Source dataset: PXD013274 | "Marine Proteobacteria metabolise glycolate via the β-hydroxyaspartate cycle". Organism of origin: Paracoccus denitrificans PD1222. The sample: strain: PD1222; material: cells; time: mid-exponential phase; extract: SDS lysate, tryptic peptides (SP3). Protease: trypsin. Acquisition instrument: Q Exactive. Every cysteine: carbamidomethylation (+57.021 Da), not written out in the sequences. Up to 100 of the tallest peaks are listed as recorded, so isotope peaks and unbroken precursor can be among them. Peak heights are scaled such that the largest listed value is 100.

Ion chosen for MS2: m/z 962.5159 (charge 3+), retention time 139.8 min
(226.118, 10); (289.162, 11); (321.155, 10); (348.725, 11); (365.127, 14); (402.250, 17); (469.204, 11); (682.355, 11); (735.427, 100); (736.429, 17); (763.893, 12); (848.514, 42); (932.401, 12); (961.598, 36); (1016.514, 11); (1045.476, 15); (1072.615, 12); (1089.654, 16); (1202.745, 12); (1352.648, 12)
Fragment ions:
289.16 y3
402.25 y4
735.43 y7
848.51 y8
1089.65 y10
1202.75 y11
365.13 b3
932.40 b8
1045.48 b9
1072.62 y10-NH3
226.12 internal PQ
469.20 internal PQDQ
736.43 y7 isotope
Best match: FGCPQDQVLPLAGASAAIQLLPHVIGGR
Confidence: fairly confident
Modifications: only the fixed ones
Formula: C129H209N37O36S
Intensity explained: 74%
Bonds covered: 9 of 27
Protein: threonine-phosphate decarboxylase (Pden_2200, A1B448)
Location: 62-89
Stretches of unproven order: F1-C3, P4-V8, P10-A17, Q19-L20, P22-V24, G26-R28